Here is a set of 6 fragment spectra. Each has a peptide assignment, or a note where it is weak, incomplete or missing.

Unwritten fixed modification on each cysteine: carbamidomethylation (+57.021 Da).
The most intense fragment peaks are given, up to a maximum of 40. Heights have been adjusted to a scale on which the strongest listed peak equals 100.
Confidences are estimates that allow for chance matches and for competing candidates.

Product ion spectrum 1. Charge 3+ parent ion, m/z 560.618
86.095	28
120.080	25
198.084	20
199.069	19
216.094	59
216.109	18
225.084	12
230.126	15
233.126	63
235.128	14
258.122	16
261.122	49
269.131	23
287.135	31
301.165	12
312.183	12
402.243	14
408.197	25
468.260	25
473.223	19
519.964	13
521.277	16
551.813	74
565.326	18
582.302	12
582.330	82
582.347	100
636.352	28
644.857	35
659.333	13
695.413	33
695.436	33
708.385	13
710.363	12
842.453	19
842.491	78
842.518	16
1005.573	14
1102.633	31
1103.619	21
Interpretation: unidentified

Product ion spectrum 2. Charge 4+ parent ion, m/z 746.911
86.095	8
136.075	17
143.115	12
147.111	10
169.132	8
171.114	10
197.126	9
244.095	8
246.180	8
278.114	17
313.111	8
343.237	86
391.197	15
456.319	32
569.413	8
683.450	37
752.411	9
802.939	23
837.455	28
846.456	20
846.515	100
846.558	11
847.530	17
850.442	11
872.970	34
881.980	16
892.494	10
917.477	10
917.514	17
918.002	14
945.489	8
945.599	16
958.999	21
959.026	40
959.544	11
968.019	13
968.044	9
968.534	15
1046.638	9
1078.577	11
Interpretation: unknown

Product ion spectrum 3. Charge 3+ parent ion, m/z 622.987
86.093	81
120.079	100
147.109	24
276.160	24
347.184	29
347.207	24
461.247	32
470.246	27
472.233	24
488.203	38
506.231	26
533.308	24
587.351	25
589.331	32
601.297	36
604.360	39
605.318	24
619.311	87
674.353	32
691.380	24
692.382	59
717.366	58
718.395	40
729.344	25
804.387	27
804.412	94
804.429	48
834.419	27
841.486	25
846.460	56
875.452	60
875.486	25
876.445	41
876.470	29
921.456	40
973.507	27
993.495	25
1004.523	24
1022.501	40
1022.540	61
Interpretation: unknown

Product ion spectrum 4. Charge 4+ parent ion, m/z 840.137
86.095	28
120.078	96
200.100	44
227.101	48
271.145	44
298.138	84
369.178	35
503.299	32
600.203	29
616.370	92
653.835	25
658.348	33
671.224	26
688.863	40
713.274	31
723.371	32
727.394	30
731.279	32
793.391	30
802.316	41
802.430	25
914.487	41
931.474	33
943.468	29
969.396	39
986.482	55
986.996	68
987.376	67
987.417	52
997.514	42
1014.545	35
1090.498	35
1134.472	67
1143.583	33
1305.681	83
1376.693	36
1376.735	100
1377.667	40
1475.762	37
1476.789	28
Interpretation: no peptide assigned

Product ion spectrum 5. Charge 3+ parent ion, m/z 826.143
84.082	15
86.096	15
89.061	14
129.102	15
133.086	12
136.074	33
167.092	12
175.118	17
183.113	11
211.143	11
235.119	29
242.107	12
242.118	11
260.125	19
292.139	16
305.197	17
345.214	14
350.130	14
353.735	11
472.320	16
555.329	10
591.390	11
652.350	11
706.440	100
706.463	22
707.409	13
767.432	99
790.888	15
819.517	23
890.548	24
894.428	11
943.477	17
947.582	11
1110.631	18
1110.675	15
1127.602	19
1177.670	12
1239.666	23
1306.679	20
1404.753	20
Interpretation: unknown

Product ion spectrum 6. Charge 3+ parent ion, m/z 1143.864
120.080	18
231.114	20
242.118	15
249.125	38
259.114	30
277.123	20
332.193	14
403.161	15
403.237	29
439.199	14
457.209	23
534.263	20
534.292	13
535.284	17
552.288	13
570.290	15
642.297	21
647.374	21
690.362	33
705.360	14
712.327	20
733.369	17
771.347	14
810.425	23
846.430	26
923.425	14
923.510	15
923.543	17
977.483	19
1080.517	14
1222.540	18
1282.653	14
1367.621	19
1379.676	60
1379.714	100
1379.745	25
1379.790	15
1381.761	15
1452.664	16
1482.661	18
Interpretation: unassigned

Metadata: The origin of the sample is Homo sapiens. Deep one-shot shotgun proteome profiling of an adult human dermal fibroblast cell line using a two-meter monolithic silica C18 capillary column without prefractionation. Triplicate measurements were merged to build a customised protein database for a project on iPS cells. Tryptic digest of 4 µg cell lysate injected directly on a 2 m, 100 µm i.d. monolithic silica C18 capillary column; 8 h gradient at 500 nL/min; TripleTOF 5600; UniProt search, 1% FDR. The peptides come from proteins digested with trypsin. Data were collected on TripleTOF 5600.